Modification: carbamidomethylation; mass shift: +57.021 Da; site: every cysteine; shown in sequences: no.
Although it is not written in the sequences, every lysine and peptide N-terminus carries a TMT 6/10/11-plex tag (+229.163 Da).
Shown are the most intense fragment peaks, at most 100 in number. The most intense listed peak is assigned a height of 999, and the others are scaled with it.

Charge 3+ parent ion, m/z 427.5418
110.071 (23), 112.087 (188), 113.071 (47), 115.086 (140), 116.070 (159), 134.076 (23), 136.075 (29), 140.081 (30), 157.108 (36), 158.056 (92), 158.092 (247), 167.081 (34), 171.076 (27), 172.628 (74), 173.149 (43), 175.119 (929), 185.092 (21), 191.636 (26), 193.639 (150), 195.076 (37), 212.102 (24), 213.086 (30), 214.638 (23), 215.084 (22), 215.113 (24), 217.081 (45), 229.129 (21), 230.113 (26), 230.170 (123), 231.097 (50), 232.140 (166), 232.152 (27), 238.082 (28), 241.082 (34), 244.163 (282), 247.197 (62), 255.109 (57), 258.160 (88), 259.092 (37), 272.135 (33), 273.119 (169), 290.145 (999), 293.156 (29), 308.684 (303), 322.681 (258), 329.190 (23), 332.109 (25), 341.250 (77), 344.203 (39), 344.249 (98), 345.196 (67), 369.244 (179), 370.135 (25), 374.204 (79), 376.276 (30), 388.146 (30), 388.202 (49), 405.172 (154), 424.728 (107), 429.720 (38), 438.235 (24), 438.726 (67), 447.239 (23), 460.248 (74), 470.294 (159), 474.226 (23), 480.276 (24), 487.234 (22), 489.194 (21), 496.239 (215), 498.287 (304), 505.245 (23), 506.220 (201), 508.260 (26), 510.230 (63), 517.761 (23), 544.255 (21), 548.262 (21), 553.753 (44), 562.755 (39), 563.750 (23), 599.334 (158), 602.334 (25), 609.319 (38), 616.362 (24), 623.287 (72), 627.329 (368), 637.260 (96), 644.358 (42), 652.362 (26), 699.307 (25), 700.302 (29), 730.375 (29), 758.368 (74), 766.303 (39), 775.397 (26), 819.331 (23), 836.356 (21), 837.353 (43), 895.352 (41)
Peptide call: REEMTDDR - very strong, 99%
PTMs: only the fixed ones
Theoretical neutral mass: 1279.6030 Da
Precursor error: +0.5 ppm
Bonds covered: 7 of 7
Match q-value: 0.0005
Species: Homo sapiens
Measured neutral mass: 1279.604 Da
Ions assigned: immonium R-NH3 112.09; y1-H2O 157.11; y1-NH3 158.09; y1 175.12; b1^2+ 193.64; internal TD 217.08; intact tag 230.17; internal EE-CO 231.10; internal EE-H2O 241.08; b2^2+ 258.16; internal EE 259.09; y2-H2O 272.14; y2-NH3 273.12; y2 290.15; b3^2+ 322.68; internal TDD 332.11; y3-NH3 388.15; b4^2+ 388.20; y3 405.17; b5-H2O^2+ 429.72; b5^2+ 438.73; b6-H2O^2+ 487.23; y4-NH3 489.19; b6^2+ 496.24; b2-NH3 498.29; y4 506.22; b7^2+ 553.75; a3 616.36; b3-NH3 627.33; y5 637.26; b3 644.36; b4-NH3 758.37; y6 766.30; b4 775.40; y7 895.35

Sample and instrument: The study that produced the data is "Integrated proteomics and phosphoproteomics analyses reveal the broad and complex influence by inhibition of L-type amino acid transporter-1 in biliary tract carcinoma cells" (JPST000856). The sample derives from Homo sapiens. Conditions of this sample: strain: KKU-055; material: biliary tract cancer cells; extract: whole proteome. Proteolytic enzyme: trypsin. Spectrometer: Q Exactive.